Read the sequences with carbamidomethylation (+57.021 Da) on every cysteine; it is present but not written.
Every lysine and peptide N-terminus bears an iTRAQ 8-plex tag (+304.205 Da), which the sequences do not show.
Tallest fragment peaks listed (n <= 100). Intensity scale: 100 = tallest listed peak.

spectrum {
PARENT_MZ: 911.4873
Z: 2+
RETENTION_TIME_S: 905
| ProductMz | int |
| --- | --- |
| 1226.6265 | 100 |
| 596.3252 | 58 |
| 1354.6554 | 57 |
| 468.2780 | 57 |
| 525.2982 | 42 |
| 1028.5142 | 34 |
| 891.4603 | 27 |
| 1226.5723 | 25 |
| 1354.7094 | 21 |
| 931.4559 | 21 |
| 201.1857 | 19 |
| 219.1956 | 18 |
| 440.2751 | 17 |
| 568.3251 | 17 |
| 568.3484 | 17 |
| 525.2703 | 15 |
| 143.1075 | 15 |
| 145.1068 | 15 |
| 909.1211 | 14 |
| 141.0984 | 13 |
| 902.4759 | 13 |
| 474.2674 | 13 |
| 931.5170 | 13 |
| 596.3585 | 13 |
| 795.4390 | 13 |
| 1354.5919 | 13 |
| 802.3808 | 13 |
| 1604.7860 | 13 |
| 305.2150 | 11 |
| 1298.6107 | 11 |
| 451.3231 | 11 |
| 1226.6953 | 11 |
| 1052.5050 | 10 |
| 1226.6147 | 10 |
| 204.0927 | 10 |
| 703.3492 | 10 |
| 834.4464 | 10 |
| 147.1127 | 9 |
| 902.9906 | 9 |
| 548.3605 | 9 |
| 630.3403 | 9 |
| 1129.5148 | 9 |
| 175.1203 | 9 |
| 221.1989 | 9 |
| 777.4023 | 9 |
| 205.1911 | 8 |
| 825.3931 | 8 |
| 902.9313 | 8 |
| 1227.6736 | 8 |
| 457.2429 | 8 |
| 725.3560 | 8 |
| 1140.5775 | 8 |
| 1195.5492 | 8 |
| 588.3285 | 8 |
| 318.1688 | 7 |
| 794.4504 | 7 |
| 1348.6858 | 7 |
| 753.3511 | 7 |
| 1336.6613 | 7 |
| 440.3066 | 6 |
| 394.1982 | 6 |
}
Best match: YGAPTHGGFGVGLER, probability 0.99
Theoretical neutral mass: 1820.9476 Da; Precursor mass error: +6.8 ppm; Intensity explained: 47%; Bonds covered: 9 of 14; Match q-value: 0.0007; Measured neutral mass: 1820.960 Da; Order not fixed by the main ion series: P4-T5, G8-V11, L13-E14
Ion assignments: 175.1203 -> y1 +R, 474.2674 -> y4 +GLE, 834.4464 -> y8, 891.4603 -> y9 +G, 1028.5142 -> y10 +H, 1226.6265 -> y12 +PT, 1354.7094 -> y14 +GA, 468.2780 -> b1 +Y, 525.2982 -> b2 +G, 596.3252 -> b3 +A, 794.4504 -> b5 +PT, 1348.6858 -> b11, 703.3492 -> b12 2+ +G, 457.2429 -> y4-NH3, 1336.6613 -> y14-H2O, 440.2751 -> a1, 568.3484 -> a3, 902.4759 -> prec-H2O 2+, 305.2150 -> whole tag

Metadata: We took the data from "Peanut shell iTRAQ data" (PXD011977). The analysed material came from Arachis hypogaea. Experimental condition: run type: fraction series; material: shell; extract: high-pH reversed-phase peptide fraction; itraq channels: mixed treatment conditions. Digestion enzyme: trypsin. For these measurements the instrument was TripleTOF 5600.